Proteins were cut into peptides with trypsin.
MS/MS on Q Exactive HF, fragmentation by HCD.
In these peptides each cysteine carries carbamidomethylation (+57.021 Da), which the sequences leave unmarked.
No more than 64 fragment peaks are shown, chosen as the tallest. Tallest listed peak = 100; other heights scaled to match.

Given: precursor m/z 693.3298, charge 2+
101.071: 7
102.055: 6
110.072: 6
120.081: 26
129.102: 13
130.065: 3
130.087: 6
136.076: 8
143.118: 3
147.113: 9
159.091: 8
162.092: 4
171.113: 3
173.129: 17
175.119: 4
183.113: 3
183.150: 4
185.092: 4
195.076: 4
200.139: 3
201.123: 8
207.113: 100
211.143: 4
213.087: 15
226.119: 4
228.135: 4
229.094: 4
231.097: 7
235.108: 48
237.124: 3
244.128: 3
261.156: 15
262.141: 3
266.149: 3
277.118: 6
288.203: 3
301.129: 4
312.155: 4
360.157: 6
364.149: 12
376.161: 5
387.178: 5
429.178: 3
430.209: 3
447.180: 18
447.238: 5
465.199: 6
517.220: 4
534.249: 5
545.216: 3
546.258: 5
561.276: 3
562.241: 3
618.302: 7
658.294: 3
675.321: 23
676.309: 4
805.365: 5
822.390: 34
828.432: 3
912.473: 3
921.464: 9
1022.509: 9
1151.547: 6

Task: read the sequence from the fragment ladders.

For precursor m/z 693.3298 and charge 2+: neutral mass 1384.645 Da.

y ions read from the C-terminal end; the starting point is water plus a proton (19.018):
y1 147.113: +128.095 = K
y2 261.156: +114.043 = N
y3 447.238: +186.082 = W
y4 561.276: +114.038 = N
y5 618.302: +57.026 = G
y6 675.321: +57.019 = G
y7 822.390: +147.069 = F
y8 921.464: +99.074 = V
y9 1022.509: +101.045 = T
y10 1151.547: +129.038 = E
From the last y ion to the whole peptide (MH+): 234.11 = a gap that fits A + Y, or F + S, or H + P (order open)

b series (read from the N-terminus; start 1.007, a proton):
b2 235.108: +234.101 = a gap that fits A + Y, or F + S, or H + P (order open)
b3 364.149: +129.041 = E
b4 465.199: +101.050 = T

That gives <234.101>ETVFGGNWNK; these steps do not settle the rest.

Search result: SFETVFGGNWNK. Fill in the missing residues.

SF accounts for the 234.101 gap (calc. 234.100).
Peptide mass: 1384.641 Da (calculated).

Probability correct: 0.99
Assignments:
- y1, 147.113
- y2, 261.156
- y3, 447.238
- y4, 561.276
- y5, 618.302
- y6, 675.321
- y7, 822.390
- y8, 921.464
- y9, 1022.509
- y10, 1151.547
- b2, 235.108
- b3, 364.149
- b4, 465.199
- y1-H2O, 129.102
- y1-NH3, 130.087
- y2-NH3, 244.128
- y3-NH3, 430.209
- y6-NH3, 658.294
- y7-NH3, 805.365
- b5-H2O, 546.258
- a2, 207.113
- TV-CO internal, 173.129
- TV-H2O internal, 183.113
- TV internal, 201.123
- ET-H2O internal, 213.087
- GGN internal, 229.094
- ET internal, 231.097
- FE internal, 277.118
- NW internal, 301.129
- FGGN internal, 376.161
- imm E, 102.055
- imm F, 120.081
- imm W, 159.091